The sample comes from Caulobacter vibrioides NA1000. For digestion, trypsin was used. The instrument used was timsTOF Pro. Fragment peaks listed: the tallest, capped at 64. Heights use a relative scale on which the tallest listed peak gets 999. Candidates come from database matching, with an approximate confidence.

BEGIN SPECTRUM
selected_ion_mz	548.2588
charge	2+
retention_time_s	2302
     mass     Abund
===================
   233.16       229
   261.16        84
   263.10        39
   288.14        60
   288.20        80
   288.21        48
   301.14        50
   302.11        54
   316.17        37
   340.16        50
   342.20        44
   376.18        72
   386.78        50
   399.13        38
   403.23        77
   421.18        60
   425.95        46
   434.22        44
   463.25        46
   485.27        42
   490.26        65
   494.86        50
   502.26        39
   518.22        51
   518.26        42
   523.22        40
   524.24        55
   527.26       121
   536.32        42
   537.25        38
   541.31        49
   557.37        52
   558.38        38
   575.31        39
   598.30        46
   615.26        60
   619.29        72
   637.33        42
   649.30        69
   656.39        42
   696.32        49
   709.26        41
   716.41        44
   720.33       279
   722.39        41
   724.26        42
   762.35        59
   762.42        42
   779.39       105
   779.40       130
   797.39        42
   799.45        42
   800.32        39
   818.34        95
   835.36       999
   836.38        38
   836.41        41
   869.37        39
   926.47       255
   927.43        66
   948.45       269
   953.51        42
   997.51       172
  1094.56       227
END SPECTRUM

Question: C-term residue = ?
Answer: Arginine, written R.

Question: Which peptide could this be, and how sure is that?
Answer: FLDAMDDLR
Estimated confidence: very high

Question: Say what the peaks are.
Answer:
- 233.16: a2
- 261.16: b2
- 288.20: y2
- 376.18: b3
- 403.23: y3
- 518.26: y4
- 649.30: y5
- 720.33: y6
- 818.34: y7-NH3
- 835.36: y7
- 948.45: y8

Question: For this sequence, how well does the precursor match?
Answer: The m/z should be 548.2606 in theory, so the error is -3.3 ppm.

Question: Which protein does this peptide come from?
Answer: DUF1353 domain-containing protein (CCNA_00582, A0A0H3C5T5), residues 112 to 120.